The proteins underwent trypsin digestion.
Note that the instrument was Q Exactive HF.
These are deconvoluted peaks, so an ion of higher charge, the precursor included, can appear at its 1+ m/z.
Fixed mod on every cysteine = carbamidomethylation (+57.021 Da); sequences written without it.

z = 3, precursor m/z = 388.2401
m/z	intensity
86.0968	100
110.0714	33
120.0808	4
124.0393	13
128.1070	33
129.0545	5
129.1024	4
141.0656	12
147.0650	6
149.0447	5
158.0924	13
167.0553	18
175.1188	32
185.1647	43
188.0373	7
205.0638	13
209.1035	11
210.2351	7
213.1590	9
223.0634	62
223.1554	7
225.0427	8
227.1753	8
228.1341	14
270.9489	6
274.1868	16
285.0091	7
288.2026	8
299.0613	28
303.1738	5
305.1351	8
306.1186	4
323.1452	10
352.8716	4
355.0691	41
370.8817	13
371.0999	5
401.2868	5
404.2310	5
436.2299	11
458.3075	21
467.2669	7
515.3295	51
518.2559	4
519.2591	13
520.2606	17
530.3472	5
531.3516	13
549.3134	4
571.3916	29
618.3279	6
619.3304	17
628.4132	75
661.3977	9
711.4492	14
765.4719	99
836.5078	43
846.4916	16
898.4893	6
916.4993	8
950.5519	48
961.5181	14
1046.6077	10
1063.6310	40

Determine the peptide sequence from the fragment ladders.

Precursor neutral mass is 1161.698 Da (m/z 388.2401, charge state 3+).

y series, read from the C-terminus, starting from water plus a proton (19.018):
y1 175.1188: +156.1010 = R
y2 288.2026: +113.0838 = L/I
y3 401.2868: +113.0842 = L/I
y4 515.3295: +114.0427 = N
y5 628.4132: +113.0837 = L/I
y6 765.4719: +137.0587 = H
y7 836.5078: +71.0359 = A
y8 950.5519: +114.0441 = N
y9 1063.6310: +113.0791 = L/I
Beyond the last y ion, up to the whole peptide (MH+): 99.07 = V

Assigned peptide VLNAHINIIR, theoretical mass 1161.698 Da. The ladders do not distinguish L from I.

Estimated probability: 99%
Fragment annotation: imm. L/I = 86.0968 | imm. H = 110.0714 | y1-NH3 = 158.0924 | y1 = 175.1188 | a2 = 185.1647 | int AH = 209.1035 | b2 = 213.1590 | int II = 227.1753 | int LN = 228.1341 | y2 = 288.2026 | int NAH = 323.1452 | y3 = 401.2868 | int LNAH = 436.2299 | y8-NH3 2+ = 467.2669 | y4 = 515.3295 | y5 = 628.4132 | y6 = 765.4719 | y7 = 836.5078 | y8 = 950.5519 | y9-NH3 = 1046.6077 | y9 = 1063.6310